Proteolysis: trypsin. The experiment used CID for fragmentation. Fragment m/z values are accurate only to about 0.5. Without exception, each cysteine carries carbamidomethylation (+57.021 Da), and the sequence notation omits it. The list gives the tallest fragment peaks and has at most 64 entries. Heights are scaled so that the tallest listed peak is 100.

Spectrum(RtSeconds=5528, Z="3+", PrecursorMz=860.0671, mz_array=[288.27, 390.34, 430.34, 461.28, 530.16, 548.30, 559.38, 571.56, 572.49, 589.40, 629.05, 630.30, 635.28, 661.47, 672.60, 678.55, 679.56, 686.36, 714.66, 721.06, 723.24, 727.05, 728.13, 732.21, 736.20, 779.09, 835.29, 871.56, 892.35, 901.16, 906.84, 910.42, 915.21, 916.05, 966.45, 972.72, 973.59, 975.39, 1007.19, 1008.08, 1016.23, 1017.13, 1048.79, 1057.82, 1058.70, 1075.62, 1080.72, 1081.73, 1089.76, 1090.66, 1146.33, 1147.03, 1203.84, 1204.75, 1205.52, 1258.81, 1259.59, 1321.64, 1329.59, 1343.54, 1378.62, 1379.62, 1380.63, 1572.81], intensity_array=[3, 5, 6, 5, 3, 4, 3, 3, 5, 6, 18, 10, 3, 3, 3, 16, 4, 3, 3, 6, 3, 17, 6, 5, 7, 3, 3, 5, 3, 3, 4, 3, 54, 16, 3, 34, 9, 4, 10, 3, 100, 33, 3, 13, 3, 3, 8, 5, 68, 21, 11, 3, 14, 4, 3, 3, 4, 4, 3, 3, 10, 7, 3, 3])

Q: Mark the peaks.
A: 430.34 -> y4; 559.38 -> y5; 871.56 -> y8; 629.05 -> y11^2; 678.55 -> y12^2; 915.21 -> y16^2; 972.72 -> y17^2; 1016.23 -> y18^2; 1089.76 -> y19^2; 727.05 -> y19^3; 1146.33 -> y20^2; 1203.84 -> y21^2; 288.27 -> b3; 548.30 -> b5; 635.28 -> b6; 910.42 -> b8; 1080.72 -> y19-18^2; 530.16 -> b5-18; 732.21 -> b7-18; 892.35 -> b8-18; 1007.19 -> b9 or y18-18^2

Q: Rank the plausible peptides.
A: ATDLM[+15.9949]SDCPSEVNRDQLAEVGVR
Certainty: high, 99%

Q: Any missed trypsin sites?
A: Total missed: 1 (after R14).

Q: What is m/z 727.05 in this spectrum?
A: m/z 727.05 is labelled y19^3, which refers to the last 19 residues (MSDCPSEVNRDQLAEVGVR), charge 3+.